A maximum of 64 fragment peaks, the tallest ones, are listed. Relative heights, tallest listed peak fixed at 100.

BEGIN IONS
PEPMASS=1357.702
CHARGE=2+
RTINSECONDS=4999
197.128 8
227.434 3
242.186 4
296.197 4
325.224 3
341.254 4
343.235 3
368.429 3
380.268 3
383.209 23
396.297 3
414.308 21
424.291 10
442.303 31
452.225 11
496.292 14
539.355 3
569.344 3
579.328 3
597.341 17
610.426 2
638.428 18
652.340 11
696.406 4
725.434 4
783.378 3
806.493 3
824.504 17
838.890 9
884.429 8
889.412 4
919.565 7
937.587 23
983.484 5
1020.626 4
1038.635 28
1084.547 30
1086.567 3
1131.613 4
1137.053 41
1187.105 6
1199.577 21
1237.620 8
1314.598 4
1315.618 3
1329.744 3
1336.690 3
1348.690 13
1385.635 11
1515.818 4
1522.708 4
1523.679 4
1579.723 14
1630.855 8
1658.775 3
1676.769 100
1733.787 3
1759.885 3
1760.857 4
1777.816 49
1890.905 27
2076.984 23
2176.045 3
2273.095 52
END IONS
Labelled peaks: 197.128: int(VP), 242.186: b2, 296.197: int(VPV), 325.224: b3-H2O, 343.235: b3, 383.209: int(PVW), 414.308: a4, 424.291: b4-H2O, 442.303: b4, 452.225: y4, 496.292: int(PVWI), 539.355: b5, 597.341: int(PVWIT), 610.426: a6, 638.428: b6, 652.340: y6, 783.378: y7, 806.493: b7-H2O, 824.504: b7, 838.890: y16++, 884.429: y8, 889.412: y17++, 937.587: b8, 1020.626: b9-H2O, 1038.635: b9, 1084.547: y10, 1137.053: y21++, 1199.577: y11, 1314.598: y12, 1348.690: precursor-H2O++, 1385.635: y13, 1515.818: b14, 1522.708: y14, 1579.723: y15, 1630.855: b15, 1658.775: y16-H2O, 1676.769: y16, 1777.816: y17, 1890.905: y18, 2076.984: y19, 2176.045: y20, 2273.095: y21
Assignment: KLTVPVWITPGHADDTVTMSLGYGR, confident
Modified residues: none
Chemical formula: C122H192N32O36S
Bond coverage: 18 of 24
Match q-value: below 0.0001
Species: Myxococcus xanthus
Observed mass: 2713.389 Da

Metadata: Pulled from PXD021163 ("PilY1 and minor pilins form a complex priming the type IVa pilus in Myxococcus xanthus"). The sample under study is from Myxococcus xanthus DK 1622. Conditions of this sample: strain: DK1622 derivative. The enzyme used for digestion was trypsin. Acquired on Q Exactive.